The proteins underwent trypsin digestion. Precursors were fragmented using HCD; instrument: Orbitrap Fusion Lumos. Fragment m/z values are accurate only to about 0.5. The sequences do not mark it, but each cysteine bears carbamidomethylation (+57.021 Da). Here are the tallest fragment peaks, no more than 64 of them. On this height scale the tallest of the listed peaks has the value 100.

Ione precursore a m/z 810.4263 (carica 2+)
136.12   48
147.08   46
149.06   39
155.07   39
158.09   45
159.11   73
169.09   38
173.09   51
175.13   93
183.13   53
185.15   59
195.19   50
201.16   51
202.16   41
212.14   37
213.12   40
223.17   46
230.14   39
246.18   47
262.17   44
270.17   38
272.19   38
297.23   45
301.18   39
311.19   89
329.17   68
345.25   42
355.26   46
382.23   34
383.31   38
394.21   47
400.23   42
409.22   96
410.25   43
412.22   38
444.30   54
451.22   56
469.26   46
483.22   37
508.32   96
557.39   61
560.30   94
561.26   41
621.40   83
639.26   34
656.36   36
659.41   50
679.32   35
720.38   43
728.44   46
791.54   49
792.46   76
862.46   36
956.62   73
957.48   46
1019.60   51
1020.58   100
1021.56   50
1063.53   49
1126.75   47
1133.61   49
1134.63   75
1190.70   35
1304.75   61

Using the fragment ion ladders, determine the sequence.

With a charge of 2+, the precursor at m/z 810.4263 amounts to 1618.838 Da as a neutral molecule.

In the y series, reading runs from the C-terminus and begins at water plus a proton (19.018):
y1 147.08: +128.06 = K/Q
y2 262.17: +115.09 = D
y3 409.22: +147.05 = tentatively F, or M(+15.99)
y4 508.32: +99.10 = V
y5 621.40: +113.08 = L/I
y6 720.38: +98.98 = V
y7 791.54: +71.16 = A
y8 862.46: +70.92 = A
y10 1020.58: +158.12 = a gap, perhaps A + S, or G + T
y11 1133.61: +113.03 = L/I
y12 1190.70: +57.09 = G
Last y -> MH+ (whole peptide): 429.15 = residues not identified by this step

Take a proton (1.007) as the start and read the b series from the N-terminus:
b2 201.16: +200.15 = a gap, perhaps A + E, or L/I + S, or T + V
b3 329.17: +128.01 = K/Q

b 329.17 plus y 1190.70 differs from the neutral mass plus two protons by 100.98 = T

Combined: [200.15](K/Q)TGL[158.12]AAVLV[147.05]D(K/Q). These steps give only the mass of each gap. L = Leu or Ile.

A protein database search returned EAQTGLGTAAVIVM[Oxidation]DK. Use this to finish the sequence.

Gap 200.15 -> EA (200.080)
Gap 158.12 -> GT (158.069)
Gap 147.05 -> M[Oxidation] (147.035)
Peptide mass: 1618.824 Da (calculated).

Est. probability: 99%
Fragment matches:
147.08	y1
173.09	a2
183.13	b2-H2O
201.16	b2
262.17	y2
301.18	a3
311.19	b3-H2O
329.17	b3
409.22	y3
412.22	b4-H2O
469.26	b5-H2O
508.32	y4
621.40	y5
720.38	y6
791.54	y7
862.46	y8
1020.58	y10
1021.56	y10+i
1133.61	y11
1190.70	y12